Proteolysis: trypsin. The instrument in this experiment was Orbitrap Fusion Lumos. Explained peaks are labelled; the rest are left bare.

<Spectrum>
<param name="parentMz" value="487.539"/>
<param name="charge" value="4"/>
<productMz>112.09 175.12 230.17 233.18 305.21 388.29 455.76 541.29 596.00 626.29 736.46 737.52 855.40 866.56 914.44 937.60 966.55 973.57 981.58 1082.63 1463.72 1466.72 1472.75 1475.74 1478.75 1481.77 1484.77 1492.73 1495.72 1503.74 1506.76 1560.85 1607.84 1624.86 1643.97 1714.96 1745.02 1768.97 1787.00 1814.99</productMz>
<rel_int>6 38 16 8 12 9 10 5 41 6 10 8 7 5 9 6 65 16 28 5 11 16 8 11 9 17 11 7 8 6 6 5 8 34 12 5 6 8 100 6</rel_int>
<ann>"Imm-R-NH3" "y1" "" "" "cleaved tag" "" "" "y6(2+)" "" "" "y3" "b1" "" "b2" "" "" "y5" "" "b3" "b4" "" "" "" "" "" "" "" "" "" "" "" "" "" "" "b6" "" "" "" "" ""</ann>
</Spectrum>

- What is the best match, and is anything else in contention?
  [+304.2071]-K[+304.2071]EDTEK[+304.2071]ER
Confidence: very strong
Other contenders: none found

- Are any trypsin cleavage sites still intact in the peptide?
  Missed after K1 and K6; count 2.

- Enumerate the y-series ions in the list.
  y1, y3, y5 and y6.

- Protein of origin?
  Troponin I, slow skeletal muscle (Tnni1, Q9WUZ5), residues 147 to 154 (not unique: other genes encoding it, 1).